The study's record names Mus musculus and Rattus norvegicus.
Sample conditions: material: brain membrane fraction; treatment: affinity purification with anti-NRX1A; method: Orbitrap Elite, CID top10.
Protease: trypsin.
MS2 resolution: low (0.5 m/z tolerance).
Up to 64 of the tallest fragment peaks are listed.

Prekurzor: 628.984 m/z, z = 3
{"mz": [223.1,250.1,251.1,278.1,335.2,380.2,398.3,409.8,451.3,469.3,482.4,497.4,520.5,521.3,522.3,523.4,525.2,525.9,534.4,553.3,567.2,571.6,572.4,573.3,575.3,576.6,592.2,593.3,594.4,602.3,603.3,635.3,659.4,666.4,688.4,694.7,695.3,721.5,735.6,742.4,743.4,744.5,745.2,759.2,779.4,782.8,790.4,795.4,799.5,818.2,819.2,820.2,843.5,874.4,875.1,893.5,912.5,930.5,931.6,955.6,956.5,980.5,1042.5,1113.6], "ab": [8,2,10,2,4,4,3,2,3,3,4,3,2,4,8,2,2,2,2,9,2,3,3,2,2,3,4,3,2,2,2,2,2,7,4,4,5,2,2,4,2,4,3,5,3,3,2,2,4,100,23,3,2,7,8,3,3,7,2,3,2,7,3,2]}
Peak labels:
335.2,y2 +C(+57.02)R
521.3,y3 +W
721.5,y5 +LS
409.8,y6(2+) +P
955.6,y7 +H
1042.5,y8 +S
818.2,y13(2+)
874.4,y14(2+) +I
251.1,b2 +HI
398.3,b3 +F
497.4,b4 +V
843.5,b7 +FQA
930.5,b8 +S
534.4,b9(2+) +H
380.2,b3-H2O
912.5,b8-H2O
223.1,a2
931.6,b8 iso1
956.5,y7 iso1
Sequence: HIFVFQASHPLSWC(+57.02)R, 99%
PTMs: carbamidomethylation on C14 | Elemental formula: C88H125N25O20S | Bond coverage: 10 of 14 | Residues the ladder does not order: F5-A7, L11-S12, C14-R15